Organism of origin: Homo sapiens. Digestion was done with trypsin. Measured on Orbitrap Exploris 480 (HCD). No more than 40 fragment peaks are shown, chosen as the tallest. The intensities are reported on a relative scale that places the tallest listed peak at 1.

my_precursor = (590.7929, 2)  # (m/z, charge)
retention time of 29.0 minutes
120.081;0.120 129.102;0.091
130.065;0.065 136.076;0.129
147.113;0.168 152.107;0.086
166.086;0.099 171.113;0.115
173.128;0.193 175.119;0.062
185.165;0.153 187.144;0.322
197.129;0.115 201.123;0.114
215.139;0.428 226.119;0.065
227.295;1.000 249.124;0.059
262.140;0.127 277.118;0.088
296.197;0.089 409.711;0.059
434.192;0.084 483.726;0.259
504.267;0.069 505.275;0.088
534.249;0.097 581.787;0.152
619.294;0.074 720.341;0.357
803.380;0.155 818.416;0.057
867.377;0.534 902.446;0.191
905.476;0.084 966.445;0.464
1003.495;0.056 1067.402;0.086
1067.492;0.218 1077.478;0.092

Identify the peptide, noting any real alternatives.
LTVM[Oxidation]TDLEDK
Estimated probability: 99%

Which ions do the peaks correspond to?
* 867.377 = y7
* 966.445 = y8
* 215.139 = b2
* 720.341 = y6
* 187.144 = a2
* 483.726 = y8++
* 1067.492 = y9
* 173.128 = int TV-CO
* 902.446 = y8-CH4SO
* 147.113 = y1
* 803.380 = y7-CH4SO
* 581.787 = prec-H2O++
* 262.140 = y2
* 197.129 = b2-H2O
* 201.123 = int TV
* 534.249 = y9++
* 129.102 = y1-H2O
* 296.197 = b3-H2O
* 434.192 = y7++
* 619.294 = y5
* 504.267 = y4
* 1003.495 = y9-CH4SO

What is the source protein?
Vesicular integral-membrane protein VIP36 (LMAN2, Q12907), residues 224 to 233.

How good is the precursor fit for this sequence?
Theoretical m/z = 590.7919, thus error = +1.6 ppm.

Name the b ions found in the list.
b2.

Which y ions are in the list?
y1, y2, y4, y5, y6, y7, y8 and y9.